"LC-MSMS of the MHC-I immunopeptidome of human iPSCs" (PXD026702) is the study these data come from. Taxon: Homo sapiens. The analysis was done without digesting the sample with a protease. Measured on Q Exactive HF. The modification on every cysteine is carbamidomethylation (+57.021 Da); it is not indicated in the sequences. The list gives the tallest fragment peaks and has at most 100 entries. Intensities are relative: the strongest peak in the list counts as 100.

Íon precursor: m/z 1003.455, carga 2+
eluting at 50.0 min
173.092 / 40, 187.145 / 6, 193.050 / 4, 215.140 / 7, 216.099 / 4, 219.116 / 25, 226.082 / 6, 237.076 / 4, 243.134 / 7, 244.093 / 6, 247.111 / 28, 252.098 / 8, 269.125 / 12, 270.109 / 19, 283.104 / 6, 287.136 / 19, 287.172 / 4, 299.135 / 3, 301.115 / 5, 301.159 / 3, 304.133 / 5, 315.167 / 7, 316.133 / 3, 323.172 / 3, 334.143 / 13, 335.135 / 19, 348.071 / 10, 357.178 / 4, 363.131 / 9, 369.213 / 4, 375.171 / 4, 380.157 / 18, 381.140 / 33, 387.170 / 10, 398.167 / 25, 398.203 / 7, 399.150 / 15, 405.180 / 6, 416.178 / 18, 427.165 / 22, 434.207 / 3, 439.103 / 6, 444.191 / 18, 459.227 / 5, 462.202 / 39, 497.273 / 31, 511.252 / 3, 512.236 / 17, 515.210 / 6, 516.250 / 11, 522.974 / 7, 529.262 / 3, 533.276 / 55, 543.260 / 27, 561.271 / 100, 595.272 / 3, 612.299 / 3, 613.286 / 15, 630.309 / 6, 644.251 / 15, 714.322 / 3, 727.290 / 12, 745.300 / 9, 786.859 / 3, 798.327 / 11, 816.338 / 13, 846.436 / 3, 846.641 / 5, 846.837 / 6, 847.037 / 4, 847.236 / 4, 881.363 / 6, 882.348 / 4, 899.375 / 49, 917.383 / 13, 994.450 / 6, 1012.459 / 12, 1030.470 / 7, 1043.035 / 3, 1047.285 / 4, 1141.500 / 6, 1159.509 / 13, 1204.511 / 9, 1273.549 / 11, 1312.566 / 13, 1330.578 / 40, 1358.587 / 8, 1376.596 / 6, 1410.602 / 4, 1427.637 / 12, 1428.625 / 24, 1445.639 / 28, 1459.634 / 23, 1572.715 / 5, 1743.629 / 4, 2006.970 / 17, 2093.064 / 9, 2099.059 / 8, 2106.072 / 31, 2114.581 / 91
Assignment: M[Oxidation]VSAGVPNSSEETATIENGP
Reliability: near certain
Close rivals: none close
Modified residues: oxidation on M1
Formula: C81H132N22O35S
Explained intensity: 59%
Bond coverage: 11 of 19
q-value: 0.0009
Order taken from the database: M1-V2, P7-E12, T13-A14, G19-P20
Peak labels: y2 = 173.092, y3 = 287.136, y4 = 416.178, y5 = 529.262, y6 = 630.309, y14 = 1445.639, b2 = 247.111, b3 = 334.143, b4 = 405.180, b5 = 462.202, b6 = 561.271, b12 = 1204.511, b14 = 1376.596, y3-H2O = 269.125, y3-NH3 = 270.109, y4-H2O = 398.167, y4-NH3 = 399.150, y5-H2O = 511.252, y5-NH3 = 512.236, y6-H2O = 612.299, y6-NH3 = 613.286, y13-H2O = 1330.578, y14-H2O = 1427.637, y14-NH3 = 1428.625, b3-H2O = 316.133, b4-H2O = 387.170, b5-CH4SO = 398.203, b5-H2O = 444.191, b6-CH4SO = 497.273, b6-H2O = 543.260, b14-H2O = 1358.587, b15-H2O = 1459.634, b16-H2O = 1572.715, a2 = 219.116, a5 = 434.207, a6 = 533.276, parent-H2O++ = 994.450, internal TI-CO = 187.145, internal TI = 215.140, internal SAG = 216.099, internal EN-H2O = 226.082, internal IE = 243.134, internal EN = 244.093, internal ENG-H2O = 283.104, internal PNS = 299.135, internal ENG = 301.115, internal VSAG = 315.167, internal IEN = 357.178, internal PNSSE = 515.210, internal PNSSEE = 644.251